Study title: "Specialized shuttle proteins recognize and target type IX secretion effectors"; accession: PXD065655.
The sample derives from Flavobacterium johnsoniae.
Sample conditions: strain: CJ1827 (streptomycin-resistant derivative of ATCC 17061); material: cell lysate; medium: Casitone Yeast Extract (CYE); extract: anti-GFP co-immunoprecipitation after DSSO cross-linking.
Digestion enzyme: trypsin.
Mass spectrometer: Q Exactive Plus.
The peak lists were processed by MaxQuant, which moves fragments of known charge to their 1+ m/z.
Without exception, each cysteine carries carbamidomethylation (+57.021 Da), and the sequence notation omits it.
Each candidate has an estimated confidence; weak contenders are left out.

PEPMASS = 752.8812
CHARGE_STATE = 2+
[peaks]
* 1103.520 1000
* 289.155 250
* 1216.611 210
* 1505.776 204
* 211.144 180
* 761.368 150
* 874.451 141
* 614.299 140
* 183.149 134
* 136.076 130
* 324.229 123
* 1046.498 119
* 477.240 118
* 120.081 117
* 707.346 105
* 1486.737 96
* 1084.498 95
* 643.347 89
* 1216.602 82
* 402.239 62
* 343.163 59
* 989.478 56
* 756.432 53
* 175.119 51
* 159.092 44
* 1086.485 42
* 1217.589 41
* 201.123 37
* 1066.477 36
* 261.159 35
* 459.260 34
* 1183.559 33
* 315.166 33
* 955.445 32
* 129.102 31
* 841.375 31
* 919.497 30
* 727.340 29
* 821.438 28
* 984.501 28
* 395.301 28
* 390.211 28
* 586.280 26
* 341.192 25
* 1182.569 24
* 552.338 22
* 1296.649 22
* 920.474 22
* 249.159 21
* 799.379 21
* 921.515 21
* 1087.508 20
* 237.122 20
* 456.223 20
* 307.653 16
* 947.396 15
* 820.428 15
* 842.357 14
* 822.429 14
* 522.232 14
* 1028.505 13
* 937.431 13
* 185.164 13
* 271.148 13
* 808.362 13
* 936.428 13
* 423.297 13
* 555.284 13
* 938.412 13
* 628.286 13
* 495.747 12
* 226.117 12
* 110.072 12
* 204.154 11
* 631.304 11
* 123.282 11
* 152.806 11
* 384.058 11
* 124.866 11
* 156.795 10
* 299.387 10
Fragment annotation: 175.119 y1, 390.211 y3, 477.240 y4, 614.299 y5, 761.368 y6, 874.451 y7, 989.478 y8, 1046.498 y9, 1103.520 y10, 1216.611 y11, 289.155 b2, 402.239 b3, 459.260 b4, 631.304 b6, 1216.602 b11, 1086.485 y10-NH3, 271.148 b2-H2O, 261.159 a2, 343.163 internal IGGD, 110.072 imm(H), 120.081 imm(F)
First choice: [Formyl]-FLIGGDLFHSTNR
Match confidence: strong, 90%
Formula: C68H101N19O20
Precursor error: +0.5 ppm
Backbone bonds with an ion: 11 of 12
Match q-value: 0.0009
Observed mass: 1503.748 Da
Order taken from the database: F1-L2